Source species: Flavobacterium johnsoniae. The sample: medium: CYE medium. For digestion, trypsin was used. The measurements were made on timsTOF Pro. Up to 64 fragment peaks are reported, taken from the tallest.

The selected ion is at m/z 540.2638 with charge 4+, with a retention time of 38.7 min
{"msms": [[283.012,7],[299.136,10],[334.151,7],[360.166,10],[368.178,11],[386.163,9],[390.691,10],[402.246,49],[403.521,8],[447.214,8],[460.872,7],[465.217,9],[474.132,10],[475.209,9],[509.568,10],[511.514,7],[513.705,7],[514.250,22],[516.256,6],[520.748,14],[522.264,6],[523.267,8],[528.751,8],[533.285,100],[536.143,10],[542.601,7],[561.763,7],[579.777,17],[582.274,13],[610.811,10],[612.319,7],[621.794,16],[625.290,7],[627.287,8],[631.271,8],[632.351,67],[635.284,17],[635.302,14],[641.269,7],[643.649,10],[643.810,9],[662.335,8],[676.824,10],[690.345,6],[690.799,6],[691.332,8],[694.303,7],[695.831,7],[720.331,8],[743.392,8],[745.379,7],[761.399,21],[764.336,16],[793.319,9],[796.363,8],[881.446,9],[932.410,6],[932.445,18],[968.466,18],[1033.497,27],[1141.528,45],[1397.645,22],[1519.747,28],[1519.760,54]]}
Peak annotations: y3 402.246, y4 533.285, y5 632.351, y6 761.399, b3 368.178, b5 582.274, b6^2 360.166, b10 1141.528, b11^2 635.284, b12 1397.645, b13^3 509.568, y4-17 516.256, y6-18 743.392, b12-17^2 690.799
Peptide matches:
- MVHVDHHLGDQQEVMLNR	0.99
Formula: C90H144N30O28S2
Calculated monoisotopic mass: 2157.0208 Da
Mass error: +2.5 ppm
Intensity explained: 41%
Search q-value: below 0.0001
From protein: Tellurite resistance protein TerB (SAMN05444388_11152, A0A1M5TAX4)
Order taken from the database: M1-H3, V4-D5, H7-D10, L16-R18